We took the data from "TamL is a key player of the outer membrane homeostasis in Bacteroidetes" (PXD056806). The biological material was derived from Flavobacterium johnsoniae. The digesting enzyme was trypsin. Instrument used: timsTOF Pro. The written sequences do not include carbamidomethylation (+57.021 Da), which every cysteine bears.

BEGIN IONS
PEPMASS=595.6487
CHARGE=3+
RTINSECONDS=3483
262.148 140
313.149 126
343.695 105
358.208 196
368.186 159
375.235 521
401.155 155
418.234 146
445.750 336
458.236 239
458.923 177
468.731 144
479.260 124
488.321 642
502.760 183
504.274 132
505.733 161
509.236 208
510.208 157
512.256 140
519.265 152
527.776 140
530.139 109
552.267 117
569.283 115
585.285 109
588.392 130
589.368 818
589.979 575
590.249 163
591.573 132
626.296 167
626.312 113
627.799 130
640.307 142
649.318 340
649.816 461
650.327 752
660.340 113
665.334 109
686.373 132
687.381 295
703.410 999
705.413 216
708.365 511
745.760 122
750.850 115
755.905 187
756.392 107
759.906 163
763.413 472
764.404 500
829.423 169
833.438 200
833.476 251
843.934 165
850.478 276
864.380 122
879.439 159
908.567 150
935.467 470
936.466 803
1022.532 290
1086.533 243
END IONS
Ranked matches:
#1 VIEHGGGIN[+0.9840]GFNTIISR [0.95]
Modified residues: deamidation on N9; Monoisotopic mass: 1783.9217 Da; Precursor mass error: +1.4 ppm; Cleavages seen: 9 of 16; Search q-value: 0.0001; Taxon: Flavobacterium johnsoniae; Residues whose order the peaks leave open: V1-H4, N9-G10, S16-R17
Peak labels: 262.148 [y2] | 375.235 [y3] | 488.321 [y4] | 589.368 [y5] | 703.410 [y6] | 850.478 [y7] | 1022.532 [y9] | 479.260 [b4] | 650.327 [b7] | 763.413 [b8] | 935.467 [b10] | 649.318 [b13^2] | 358.208 [y3-NH3] | 343.695 [y6-NH3^2] | 502.760 [y9-H2O^2] | 640.307 [b13-H2O^2] | 589.979 [precursor-NH3^3] | 649.816 [b13^2 M+1]